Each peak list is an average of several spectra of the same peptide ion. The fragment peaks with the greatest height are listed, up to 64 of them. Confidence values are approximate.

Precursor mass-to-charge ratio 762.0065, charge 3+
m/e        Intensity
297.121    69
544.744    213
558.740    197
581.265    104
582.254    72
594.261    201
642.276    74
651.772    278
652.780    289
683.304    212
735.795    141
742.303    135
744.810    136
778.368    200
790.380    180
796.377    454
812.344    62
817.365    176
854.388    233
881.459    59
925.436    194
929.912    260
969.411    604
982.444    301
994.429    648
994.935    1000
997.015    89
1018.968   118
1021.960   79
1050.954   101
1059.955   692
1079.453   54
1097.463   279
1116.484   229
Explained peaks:
- y2, 297.12
- b9^2+, 558.74
- b10^2+, 594.26
- b11^2+, 651.77
- y5, 683.30
- b13-18^2+, 735.80
- b13^2+, 744.81
- y6-18, 778.37
- y6, 796.38
- b7, 854.39
- y7, 925.44
- b16^2+, 929.91
- b8, 969.41
- y8, 982.44
- b17^2+, 994.43
- b17^2+ M+1, 994.94
- y17^2+, 1018.97
- b18-18^2+, 1050.95
- b18^2+, 1059.96
- y9-18, 1079.45
- y9, 1097.46
- b9, 1116.48
Putative peptide: SC[Carbamidomethyl]VWHALDFADGELKEEMF
Posterior probability: 99%
Modified residues: carbamidomethylation on C2
Formula: C102H146N24O32S2
Theoretical neutral mass: 2282.9976 Da

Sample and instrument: In terms of species, the sample is from Zea mays. Peptides were fragmented with CID.